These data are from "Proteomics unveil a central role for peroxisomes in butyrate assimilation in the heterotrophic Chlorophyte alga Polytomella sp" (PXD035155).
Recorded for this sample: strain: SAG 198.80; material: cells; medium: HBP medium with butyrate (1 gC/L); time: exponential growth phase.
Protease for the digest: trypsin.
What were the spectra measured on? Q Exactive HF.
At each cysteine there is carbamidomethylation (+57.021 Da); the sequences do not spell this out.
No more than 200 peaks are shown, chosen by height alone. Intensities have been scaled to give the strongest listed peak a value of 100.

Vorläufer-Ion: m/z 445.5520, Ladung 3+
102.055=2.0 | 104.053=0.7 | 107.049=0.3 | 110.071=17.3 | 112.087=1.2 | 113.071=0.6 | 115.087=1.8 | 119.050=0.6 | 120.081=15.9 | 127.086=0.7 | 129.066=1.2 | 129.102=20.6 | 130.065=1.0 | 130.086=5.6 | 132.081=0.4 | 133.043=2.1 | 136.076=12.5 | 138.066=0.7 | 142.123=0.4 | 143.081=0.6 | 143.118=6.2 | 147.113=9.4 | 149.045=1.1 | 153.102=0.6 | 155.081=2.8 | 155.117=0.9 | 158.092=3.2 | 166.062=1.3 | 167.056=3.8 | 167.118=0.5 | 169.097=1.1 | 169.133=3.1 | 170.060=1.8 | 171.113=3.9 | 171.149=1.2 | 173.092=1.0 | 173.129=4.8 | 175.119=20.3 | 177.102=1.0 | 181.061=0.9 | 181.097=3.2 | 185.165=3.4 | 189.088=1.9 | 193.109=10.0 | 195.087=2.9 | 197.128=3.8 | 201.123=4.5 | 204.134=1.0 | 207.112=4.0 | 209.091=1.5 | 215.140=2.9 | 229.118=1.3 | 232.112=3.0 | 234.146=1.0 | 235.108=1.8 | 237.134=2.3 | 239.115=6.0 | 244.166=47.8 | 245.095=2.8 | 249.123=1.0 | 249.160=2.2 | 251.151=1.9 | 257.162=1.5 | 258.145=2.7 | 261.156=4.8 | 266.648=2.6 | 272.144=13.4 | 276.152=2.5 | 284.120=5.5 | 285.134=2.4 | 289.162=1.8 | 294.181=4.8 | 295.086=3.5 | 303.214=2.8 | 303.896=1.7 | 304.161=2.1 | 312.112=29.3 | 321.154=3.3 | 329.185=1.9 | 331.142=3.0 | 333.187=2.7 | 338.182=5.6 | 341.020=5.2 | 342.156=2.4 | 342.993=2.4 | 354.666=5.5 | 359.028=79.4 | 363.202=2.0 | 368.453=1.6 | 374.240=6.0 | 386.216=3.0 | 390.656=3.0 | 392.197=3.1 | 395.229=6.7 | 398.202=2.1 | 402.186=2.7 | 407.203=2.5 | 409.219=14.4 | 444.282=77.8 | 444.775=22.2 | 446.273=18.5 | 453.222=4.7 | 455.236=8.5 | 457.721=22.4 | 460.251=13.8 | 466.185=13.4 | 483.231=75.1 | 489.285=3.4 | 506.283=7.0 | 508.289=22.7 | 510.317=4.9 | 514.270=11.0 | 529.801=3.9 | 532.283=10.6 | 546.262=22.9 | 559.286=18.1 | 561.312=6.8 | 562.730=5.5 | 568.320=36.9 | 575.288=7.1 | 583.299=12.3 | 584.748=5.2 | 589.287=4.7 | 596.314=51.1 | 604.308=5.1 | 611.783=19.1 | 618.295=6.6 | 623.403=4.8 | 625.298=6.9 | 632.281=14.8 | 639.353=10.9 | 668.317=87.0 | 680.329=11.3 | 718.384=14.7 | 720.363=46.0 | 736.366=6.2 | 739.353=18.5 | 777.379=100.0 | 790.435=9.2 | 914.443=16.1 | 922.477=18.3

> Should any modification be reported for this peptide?
No, none to report.

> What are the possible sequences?
VSSFHGHFFNR
Assignment confidence: near certain, 98%

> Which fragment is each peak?
110.071 [imm. H] | 112.087 [imm. R-17] | 120.081 [imm. F] | 158.092 [y(1)-17] | 169.097 [b(2)-18] | 175.119 [y(1)] | 289.162 [y(2)] | 342.156 [int FHG] | 457.721 [y(7)(2+)] | 583.299 [y(4)] | 618.295 [y(10)(2+)] | 720.363 [y(5)] | 777.379 [y(6)] | 914.443 [y(7)]
Further peaks fit a co-eluting peptide: RDPNLACVAYR, 3+, precursor 445.56. Ions: 338.182 [y(2)] | 409.219 [y(3)] | 483.231 [b(4)] | 508.289 [y(4)] | 596.314 [b(5)] | 668.317 [y(5)] | 739.353 [y(6)]